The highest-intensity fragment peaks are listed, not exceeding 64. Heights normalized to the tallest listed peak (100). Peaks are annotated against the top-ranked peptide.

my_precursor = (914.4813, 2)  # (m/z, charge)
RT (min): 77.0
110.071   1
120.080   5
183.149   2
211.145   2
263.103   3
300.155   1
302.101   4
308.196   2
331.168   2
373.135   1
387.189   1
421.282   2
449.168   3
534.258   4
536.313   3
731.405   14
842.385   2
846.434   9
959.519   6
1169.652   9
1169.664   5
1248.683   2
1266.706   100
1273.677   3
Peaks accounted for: 1266.71 -> y12; 731.41 -> y7; 1169.65 -> y11; 846.43 -> y8; 959.52 -> y9; 120.08 -> immonium F; 302.10 -> DEG internal; 449.17 -> b4; 263.10 -> b2; 183.15 -> LP-CO internal; 211.15 -> LP internal; 308.20 -> LPP internal; 421.28 -> LPPI internal; 300.16 -> EGL internal
Possible peptides:
1) FDEGLPPILN(+0.98)ALEVSGR, 90%
Modifications: deamidation on N10
Elemental formula: C82H130N20O27
Error: +3.6 ppm
Intensity explained: 87%
Backbone bonds with an ion: 7 of 16

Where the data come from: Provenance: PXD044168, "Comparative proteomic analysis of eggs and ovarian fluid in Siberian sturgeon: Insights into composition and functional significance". Organism(s): Acipenser baerii. Enzymatic digestion was performed using trypsin. The spectra were recorded on Orbitrap Exploris 480.